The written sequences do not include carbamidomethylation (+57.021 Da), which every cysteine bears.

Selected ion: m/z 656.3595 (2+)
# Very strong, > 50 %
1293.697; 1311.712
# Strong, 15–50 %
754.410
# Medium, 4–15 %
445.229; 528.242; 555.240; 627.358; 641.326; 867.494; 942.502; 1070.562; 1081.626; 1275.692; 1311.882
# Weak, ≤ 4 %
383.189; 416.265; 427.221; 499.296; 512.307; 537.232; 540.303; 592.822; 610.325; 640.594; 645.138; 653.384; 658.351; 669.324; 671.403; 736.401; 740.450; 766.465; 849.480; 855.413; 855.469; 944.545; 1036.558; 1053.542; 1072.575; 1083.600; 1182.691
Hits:
1) ETK(+86.04)IILDHEK, probability 0.90
Chemical formula: C58H98N14O20
Mass error: -2.8 ppm
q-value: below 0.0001
Source protein: Arginine--tRNA ligase, cytoplasmic (Rars1, Q9D0I9)
Protein positions: 561-570
Organism: Mus musculus
Measured neutral mass: 1310.704 Da
Residues whose order the peaks leave open: E1-T2, D7-K10
Matched peaks:
  427.22 b3-H2O+
  445.23 b3+
  528.24 y4+
  540.30 b4-H2O+
  641.33 y5+
  653.38 b5-H2O+
  671.40 b5+
  736.40 y6-H2O+
  754.41 y6+
  766.47 b6-H2O+
  849.48 y7-H2O+
  867.49 y7+
  1081.63 y8+
  1311.71 prec+

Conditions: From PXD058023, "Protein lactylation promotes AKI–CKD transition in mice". The sample was taken from Mus musculus. Experimental condition: material: kidney. Peptides were produced with trypsin as the protease. What were the spectra measured on? timsTOF Pro. Note that fragments of known charge are reported as if singly charged.